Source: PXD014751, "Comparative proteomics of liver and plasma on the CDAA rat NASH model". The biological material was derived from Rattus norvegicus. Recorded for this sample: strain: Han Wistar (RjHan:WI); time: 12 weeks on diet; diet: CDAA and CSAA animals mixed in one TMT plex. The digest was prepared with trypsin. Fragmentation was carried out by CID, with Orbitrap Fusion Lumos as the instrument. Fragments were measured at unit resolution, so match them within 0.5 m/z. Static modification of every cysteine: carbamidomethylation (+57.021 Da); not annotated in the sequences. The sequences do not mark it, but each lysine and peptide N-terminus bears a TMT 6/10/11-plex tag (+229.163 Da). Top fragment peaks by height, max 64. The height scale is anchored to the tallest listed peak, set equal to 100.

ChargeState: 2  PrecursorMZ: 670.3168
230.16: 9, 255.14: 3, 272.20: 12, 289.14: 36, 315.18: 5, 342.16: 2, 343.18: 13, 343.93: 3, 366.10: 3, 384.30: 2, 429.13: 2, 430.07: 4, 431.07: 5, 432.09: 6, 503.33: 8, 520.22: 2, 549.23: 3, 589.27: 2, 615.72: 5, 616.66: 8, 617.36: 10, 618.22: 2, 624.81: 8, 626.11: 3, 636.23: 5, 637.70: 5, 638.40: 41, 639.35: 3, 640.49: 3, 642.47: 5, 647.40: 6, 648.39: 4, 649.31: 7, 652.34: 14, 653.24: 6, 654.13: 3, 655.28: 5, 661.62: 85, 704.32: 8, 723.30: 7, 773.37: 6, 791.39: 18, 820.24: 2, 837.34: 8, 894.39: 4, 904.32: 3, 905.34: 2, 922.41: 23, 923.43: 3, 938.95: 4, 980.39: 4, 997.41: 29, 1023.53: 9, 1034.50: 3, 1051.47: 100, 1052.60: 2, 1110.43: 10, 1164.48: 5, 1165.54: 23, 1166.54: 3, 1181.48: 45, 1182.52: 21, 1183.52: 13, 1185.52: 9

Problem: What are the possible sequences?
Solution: LCNSSMENR
ID confidence: 0.99

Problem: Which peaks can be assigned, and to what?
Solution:
- y2-17, 272.20
- y2, 289.14
- a1, 315.18
- b1, 343.18
- b2, 503.33
- y4, 549.23
- a3, 589.27
- b3, 617.36
- y5, 636.23
- precursor-18^2, 661.62
- b4, 704.32
- y6, 723.30
- b5-18, 773.37
- b5, 791.39
- y7-17, 820.24
- y7, 837.34
- a6, 894.39
- b6-18, 904.32
- b6, 922.41
- b6 iso1, 923.43
- y8-17, 980.39
- y8, 997.41
- a7, 1023.53
- b7-17, 1034.50
- b7, 1051.47
- b7 iso1, 1052.60
- b8, 1165.54
- b8 iso1, 1166.54

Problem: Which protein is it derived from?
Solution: Homogentisate 1,2-dioxygenase (Hgd, A6IR88), residues 137 to 145 (not unique: other genes encoding it, 1).

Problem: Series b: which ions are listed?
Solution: b1, b2, b3, b4, b5, b6, b7 and b8.